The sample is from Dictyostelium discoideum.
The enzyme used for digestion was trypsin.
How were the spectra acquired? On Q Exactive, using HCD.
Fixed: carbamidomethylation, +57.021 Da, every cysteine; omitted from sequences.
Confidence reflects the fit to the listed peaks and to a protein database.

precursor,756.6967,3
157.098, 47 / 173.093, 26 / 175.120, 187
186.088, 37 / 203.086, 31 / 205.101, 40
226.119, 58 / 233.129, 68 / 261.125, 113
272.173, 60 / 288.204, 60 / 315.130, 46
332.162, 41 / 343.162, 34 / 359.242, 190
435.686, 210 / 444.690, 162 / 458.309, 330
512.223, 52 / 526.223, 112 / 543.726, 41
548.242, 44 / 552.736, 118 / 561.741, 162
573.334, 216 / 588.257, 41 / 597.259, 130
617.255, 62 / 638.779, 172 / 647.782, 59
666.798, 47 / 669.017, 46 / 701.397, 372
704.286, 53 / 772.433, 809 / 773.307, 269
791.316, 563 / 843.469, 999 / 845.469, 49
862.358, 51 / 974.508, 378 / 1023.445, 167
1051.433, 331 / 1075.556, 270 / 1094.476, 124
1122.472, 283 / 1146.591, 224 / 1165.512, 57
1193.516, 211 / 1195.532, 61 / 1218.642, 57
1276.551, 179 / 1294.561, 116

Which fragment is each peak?
173.09 → int(AT)
175.12 → y1
203.09 → int(MA)
233.13 → int(PY-CO)
261.13 → int(PY)
288.20 → y2
315.13 → int(AQD)
332.16 → int(PYA)
343.16 → int(QDV)
359.24 → y3
435.69 → b8-H2O^2+
444.69 → b8^2+
458.31 → y4
526.22 → b9^2+
552.74 → b10-H2O^2+
561.74 → b10^2+
573.33 → y5
588.26 → b11-H2O^2+
597.26 → b11^2+
617.26 → b5
638.78 → b12-H2O^2+
647.78 → b12^2+
701.40 → y6
704.29 → b6
772.43 → y7
773.31 → b7-H2O
791.32 → b7
843.47 → y8
974.51 → y9
1023.45 → a9
1051.43 → b9
1075.56 → y10
1094.48 → a10
1122.47 → b10
1146.59 → y11
1165.51 → a11
1193.52 → b11
1276.55 → b12-H2O
1294.56 → b12

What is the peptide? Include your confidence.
{"TDRDESSPYAATMAAQDVALR": 0.99}

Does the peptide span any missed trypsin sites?
It contains 1, located after R3.